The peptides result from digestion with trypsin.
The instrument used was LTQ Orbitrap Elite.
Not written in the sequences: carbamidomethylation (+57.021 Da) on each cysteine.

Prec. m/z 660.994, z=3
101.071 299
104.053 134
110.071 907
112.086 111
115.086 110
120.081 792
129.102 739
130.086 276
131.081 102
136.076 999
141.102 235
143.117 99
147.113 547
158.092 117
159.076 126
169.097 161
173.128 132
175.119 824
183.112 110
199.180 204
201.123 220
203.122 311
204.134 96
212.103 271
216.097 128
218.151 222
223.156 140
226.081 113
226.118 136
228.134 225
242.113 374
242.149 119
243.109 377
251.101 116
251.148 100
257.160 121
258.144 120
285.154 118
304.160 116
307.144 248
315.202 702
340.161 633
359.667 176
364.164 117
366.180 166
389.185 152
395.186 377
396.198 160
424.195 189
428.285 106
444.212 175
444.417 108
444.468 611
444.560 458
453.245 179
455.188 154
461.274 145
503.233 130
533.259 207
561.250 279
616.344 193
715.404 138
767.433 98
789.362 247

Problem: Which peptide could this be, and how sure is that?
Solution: ASQHHIDYFDPNQIPAK
Match confidence: 0.99

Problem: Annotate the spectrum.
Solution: 136.076: imm(Y); 110.071: imm(H); 120.081: imm(F); 129.102: y1-H2O; 315.202: y3; 340.161: int. PNQ; 147.113: y1; 395.186: b7++; 101.071: imm(Q); 561.250: b5; 130.086: y1-NH3; 789.362: b7; 218.151: y2; 201.123: y2-NH3; 533.259: a5; 424.195: b4; 453.245: int. PNQI; 396.198: a4; 455.188: int. DPNQ; 503.233: int. HHID; 159.076: b2; 428.285: y4; 131.081: a2; 767.433: y7

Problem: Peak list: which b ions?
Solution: b2, b4, b5 and b7.

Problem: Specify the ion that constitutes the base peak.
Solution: The signal at m/z 136.076 is annotated imm(Y): the immonium ion of tyrosine.

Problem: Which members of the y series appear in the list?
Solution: y1, y2, y3, y4 and y7.

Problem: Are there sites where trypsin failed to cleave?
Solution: None.